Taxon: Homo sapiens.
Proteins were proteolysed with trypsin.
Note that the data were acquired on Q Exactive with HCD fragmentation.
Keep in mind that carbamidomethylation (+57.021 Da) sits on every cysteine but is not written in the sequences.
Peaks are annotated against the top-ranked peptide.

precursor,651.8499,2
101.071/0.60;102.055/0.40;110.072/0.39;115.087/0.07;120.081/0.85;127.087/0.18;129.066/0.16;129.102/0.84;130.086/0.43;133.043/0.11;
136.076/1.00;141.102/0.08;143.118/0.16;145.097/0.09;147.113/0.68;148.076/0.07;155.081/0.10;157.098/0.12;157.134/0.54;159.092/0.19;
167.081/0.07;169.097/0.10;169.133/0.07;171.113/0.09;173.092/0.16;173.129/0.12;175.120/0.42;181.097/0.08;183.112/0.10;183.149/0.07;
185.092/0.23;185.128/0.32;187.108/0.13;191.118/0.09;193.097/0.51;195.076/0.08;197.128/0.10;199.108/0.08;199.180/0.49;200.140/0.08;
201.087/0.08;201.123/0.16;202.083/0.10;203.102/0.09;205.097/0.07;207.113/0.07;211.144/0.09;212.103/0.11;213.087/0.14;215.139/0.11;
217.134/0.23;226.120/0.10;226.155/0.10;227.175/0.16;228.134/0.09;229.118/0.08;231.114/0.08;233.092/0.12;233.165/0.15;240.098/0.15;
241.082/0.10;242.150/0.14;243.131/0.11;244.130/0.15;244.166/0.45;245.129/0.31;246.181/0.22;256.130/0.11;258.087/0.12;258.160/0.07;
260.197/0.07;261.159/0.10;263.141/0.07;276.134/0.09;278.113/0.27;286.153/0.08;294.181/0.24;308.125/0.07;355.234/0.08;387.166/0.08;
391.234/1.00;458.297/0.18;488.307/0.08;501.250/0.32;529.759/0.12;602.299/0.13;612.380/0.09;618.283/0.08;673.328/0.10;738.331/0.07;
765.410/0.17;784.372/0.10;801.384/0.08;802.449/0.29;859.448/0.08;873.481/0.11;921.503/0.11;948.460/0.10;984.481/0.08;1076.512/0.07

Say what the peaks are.
147.113 y1
244.166 y2
501.250 y4
602.299 y5
673.328 y6
801.384 y7
948.460 y8
1076.512 y9
227.175 b2
355.234 b3
802.449 b7
129.102 y1-H2O
130.086 y1-NH3
226.155 y2-H2O
387.166 y3-NH3
784.372 y7-NH3
529.759 y9-H2O²⁺
199.180 a2
101.071 immonium Q
120.081 immonium F
133.043 immonium C(cam)

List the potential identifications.
IIQFQATPCPK
Est. probability: 99%
Alternatives: none close

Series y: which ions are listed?
y1, y2, y4, y5, y6, y7, y8 and y9.

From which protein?
Recombining binding protein suppressor of hairless (RBPJ, Q06330), residues 305 to 315.